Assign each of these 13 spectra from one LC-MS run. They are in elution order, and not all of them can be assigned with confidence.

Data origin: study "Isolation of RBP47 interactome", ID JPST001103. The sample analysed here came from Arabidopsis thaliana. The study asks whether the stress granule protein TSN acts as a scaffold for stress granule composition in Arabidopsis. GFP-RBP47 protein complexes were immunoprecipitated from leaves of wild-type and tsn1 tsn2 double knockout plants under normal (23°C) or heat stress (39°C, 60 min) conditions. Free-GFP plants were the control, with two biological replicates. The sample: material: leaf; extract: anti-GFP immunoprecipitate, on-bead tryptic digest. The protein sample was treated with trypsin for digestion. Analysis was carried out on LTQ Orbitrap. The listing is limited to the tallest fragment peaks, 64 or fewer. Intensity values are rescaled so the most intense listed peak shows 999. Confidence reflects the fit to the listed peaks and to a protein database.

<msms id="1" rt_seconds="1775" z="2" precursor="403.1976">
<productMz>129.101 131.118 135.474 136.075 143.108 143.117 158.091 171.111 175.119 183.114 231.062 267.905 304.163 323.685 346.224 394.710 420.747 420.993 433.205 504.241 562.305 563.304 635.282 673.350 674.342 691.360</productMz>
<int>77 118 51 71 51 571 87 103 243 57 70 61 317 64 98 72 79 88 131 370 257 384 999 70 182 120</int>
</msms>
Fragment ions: {"y1": 175.12, "y2": 304.16, "y3": 433.21, "y4": 504.24, "y5": 635.28, "b2": 171.11, "y1-NH3": 158.09, "a2": 143.12}
Best candidate: AVMAEER
Assignment confidence: fairly confident
Modified residues: none
Chemical formula: C32H56N10O12S

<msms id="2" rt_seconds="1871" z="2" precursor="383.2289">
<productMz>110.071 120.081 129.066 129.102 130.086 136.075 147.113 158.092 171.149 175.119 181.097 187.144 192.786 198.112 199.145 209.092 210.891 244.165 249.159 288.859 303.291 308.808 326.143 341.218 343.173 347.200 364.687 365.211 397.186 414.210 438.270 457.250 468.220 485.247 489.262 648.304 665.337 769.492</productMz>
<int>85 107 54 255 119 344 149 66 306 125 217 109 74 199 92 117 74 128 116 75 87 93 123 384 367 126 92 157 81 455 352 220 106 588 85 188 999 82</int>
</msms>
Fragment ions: {"y1": 147.11, "y2": 244.17, "y3": 341.22, "y4": 438.27, "b2": 199.15, "y1-H2O": 129.10, "y1-NH3": 130.09, "a2": 171.15}
Best candidate: VVEPPPK
Assignment confidence: leaning

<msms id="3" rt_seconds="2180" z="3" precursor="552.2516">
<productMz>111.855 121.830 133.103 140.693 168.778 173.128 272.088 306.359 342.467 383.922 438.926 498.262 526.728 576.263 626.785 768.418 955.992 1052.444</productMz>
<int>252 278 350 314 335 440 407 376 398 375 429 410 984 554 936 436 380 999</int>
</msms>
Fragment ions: {"y9": 1052.44, "y9++": 526.73, "y10++": 576.26, "y11++": 626.79, "b3-H2O": 272.09}
Best candidate: SSDITVSSDDEESKR
Assignment confidence: tentative

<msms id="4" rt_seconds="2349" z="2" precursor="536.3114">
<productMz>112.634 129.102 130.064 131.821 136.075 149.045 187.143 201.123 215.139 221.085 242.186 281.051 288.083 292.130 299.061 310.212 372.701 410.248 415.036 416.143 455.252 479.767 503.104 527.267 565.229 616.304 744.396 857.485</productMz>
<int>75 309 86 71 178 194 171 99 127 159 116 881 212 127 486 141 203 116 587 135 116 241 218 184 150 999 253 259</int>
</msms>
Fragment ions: {"y5": 616.30, "y6": 744.40, "y6++": 372.70, "y7": 857.49, "y8++": 479.77, "b2": 215.14, "b3-H2O": 310.21, "a2": 187.14}
Best candidate: ITIKPQTDR
Assignment confidence: fairly confident
Modified residues: none
Chemical formula: C46H82N14O15

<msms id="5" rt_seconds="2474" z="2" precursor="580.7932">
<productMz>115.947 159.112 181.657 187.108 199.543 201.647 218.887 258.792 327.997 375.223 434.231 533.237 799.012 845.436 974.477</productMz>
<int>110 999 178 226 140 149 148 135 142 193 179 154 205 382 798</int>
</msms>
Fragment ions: {"y3": 375.22, "y8": 845.44, "y9": 974.48, "b2": 187.11, "a2": 159.11}
Best candidate: SVEDANAVVEK
Assignment confidence: leaning

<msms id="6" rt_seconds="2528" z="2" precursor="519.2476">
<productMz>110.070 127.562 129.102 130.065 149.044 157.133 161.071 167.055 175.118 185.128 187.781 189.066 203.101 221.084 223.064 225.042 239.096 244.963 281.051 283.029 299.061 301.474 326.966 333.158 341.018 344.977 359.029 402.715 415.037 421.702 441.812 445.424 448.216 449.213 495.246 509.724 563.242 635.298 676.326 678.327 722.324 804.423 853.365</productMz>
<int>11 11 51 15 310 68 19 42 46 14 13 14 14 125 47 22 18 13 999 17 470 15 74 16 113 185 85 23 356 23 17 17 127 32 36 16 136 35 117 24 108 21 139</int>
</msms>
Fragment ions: {"y1": 175.12, "y5": 635.30, "y6": 722.32, "y7": 853.37, "b2": 185.13, "a2": 157.13}
Best candidate: ALMSSNMQR
Assignment confidence: leaning

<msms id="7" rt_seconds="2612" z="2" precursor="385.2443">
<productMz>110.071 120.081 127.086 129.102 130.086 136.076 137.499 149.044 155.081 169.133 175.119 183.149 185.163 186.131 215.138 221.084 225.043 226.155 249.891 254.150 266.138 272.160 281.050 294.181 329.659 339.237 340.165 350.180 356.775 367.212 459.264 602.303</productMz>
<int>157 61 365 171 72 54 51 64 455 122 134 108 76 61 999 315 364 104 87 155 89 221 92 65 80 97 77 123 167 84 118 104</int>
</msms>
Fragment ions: no ion series assigned
Best candidate: unknown

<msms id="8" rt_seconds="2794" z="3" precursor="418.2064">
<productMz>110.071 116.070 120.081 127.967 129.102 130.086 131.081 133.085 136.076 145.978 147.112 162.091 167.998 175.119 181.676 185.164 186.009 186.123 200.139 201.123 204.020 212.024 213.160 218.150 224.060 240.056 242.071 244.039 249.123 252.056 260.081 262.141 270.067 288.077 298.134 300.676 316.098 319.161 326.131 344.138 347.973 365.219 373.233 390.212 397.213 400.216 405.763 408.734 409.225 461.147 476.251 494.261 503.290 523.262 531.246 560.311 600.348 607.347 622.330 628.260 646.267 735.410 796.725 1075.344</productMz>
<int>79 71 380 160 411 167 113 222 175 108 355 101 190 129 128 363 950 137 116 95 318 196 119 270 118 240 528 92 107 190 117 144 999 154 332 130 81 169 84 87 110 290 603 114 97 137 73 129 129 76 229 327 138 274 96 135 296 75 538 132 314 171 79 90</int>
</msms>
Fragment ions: {"y1": 147.11, "y2": 218.15, "y3": 365.22, "y4": 494.26, "y5": 607.35, "b2": 186.12, "b5": 531.25, "b6": 646.27, "y1-H2O": 129.10, "y1-NH3": 130.09, "y2-H2O": 200.14, "y2-NH3": 201.12, "y4-H2O": 476.25, "b6-H2O": 628.26, "imm. F": 120.08}
Best candidate: GKTEDDIEFAK
Assignment confidence: confident
Modified residues: none
Chemical formula: C54H85N13O21

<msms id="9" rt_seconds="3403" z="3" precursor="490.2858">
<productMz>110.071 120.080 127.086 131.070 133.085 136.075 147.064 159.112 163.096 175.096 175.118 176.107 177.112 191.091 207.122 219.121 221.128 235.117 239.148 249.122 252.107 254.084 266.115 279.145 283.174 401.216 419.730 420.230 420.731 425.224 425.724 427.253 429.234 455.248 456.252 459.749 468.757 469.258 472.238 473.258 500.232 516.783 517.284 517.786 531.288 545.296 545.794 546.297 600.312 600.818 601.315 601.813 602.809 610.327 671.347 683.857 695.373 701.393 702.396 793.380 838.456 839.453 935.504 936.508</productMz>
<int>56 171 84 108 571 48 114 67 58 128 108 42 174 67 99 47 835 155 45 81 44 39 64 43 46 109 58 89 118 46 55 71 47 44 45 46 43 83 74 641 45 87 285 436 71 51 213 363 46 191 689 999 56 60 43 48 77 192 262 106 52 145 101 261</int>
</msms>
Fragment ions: no ion series assigned
Best candidate: unknown

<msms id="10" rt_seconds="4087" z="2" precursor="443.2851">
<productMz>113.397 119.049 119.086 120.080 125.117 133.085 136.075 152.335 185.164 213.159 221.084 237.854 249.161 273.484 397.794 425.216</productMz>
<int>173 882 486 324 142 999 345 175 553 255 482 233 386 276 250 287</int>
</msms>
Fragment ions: no ion series assigned
Best candidate: no confident match

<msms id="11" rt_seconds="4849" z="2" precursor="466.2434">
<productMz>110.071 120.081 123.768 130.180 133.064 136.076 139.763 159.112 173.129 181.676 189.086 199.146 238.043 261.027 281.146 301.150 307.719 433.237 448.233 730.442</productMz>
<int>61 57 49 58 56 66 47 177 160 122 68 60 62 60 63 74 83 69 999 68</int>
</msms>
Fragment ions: no ion series assigned
Best candidate: unknown

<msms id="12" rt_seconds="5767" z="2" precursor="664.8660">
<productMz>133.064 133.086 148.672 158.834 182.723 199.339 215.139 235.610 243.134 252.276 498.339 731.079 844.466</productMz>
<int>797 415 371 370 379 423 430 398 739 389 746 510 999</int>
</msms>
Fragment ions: {"y4": 498.34, "y7": 844.47, "b2": 243.13, "a2": 215.14}
Best candidate: ELLESQMPLLR
Assignment confidence: leaning

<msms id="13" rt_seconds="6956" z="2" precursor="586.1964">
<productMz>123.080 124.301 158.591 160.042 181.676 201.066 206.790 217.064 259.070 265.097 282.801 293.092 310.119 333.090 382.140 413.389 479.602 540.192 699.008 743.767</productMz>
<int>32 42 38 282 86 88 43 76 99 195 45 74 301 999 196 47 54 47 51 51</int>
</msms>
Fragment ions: no ion series assigned
Best candidate: none found